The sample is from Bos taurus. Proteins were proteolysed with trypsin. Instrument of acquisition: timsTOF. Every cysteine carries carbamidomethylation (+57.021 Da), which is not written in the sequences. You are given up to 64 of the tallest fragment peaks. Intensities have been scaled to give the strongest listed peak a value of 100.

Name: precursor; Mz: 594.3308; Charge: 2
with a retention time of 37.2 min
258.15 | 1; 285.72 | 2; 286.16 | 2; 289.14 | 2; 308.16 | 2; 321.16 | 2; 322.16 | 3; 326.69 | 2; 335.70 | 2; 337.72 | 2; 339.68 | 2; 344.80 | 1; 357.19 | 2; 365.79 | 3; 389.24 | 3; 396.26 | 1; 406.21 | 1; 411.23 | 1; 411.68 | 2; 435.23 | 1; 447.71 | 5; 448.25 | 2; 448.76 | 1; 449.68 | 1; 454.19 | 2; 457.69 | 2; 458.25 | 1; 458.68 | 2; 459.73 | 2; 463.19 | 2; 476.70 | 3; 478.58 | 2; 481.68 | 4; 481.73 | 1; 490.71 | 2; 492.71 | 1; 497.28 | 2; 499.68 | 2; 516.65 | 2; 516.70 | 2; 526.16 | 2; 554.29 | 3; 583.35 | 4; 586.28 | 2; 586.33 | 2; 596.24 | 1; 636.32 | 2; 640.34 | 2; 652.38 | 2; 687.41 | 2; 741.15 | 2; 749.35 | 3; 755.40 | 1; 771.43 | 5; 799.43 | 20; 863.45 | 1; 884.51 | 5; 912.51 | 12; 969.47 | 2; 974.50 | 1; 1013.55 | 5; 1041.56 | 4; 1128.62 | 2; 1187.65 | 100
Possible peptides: {"REALLSELEK": "99%"}
PTMs: none; Bonds covered: 7 of 9; Protein match: PIWIL3 (PIWIL3, E1B838); Position in protein: 173-182; Residues whose order the peaks leave open: R1-E2
Matched peaks: y3 +LEK (389.24), b2 +RE (286.16), b3 +A (357.19), b5 +LL (583.35), b6^2 +S (335.70), b7 +E (799.43), b8 +L (912.51), b9 +E (1041.56), y2-H2O (258.15), y8-H2O (884.51), y9-H2O (1013.55), b6-H2O (652.38), b6-H2O^2 (326.69), b8-NH3^2 (448.25), a7 (771.43), prec (1187.65)